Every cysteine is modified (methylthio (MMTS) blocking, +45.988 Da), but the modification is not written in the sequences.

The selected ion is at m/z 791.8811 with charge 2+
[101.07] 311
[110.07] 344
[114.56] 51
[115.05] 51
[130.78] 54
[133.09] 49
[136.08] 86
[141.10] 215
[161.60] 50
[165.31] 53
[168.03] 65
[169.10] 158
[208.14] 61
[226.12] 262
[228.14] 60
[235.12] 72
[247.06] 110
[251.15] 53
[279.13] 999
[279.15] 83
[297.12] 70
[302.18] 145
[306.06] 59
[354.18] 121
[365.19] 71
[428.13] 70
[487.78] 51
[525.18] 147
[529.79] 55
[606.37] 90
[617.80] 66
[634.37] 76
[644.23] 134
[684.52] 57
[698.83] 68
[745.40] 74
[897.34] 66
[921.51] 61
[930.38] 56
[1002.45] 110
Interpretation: APQQGVLNLHPCPY (good)
Elemental formula: C70H107N19O19S2; Calculated monoisotopic mass: 1581.7432 Da; Share of listed intensity explained: 70%; Bonds covered: 6 of 13; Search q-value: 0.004; Protein: Laminin subunit alpha-5 (Lama5, Q61001); Position in protein: 1139-1152; Organism: Mus musculus; Neutral mass: 1581.748 Da; Termini: one end was not made by the enzyme
What each peak is:
m/z 101.07: Q immonium
m/z 110.07: H immonium
m/z 136.08: Y immonium
m/z 141.10: a(2)+
m/z 169.10: b(2)+
m/z 226.12: internal PQ
m/z 228.14: internal LN
m/z 235.12: internal HP
m/z 247.06: internal PC
m/z 251.15: internal LH
m/z 279.13: y(2)+
m/z 279.15: b(3)-H2O+
m/z 354.18: internal PQQ
m/z 365.19: internal NLH
m/z 428.13: y(3)+
m/z 525.18: y(4)+
m/z 529.79: b(10)++
m/z 921.51: b(9)+
m/z 1002.45: y(8)+

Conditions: Taxonomy: Mus musculus. Experimental condition: strain: C57BL/6; material: pancreas; health: normal; extract: extracellular matrix proteins. For digestion, trypsin was used. Which instrument? Q Exactive HF-X.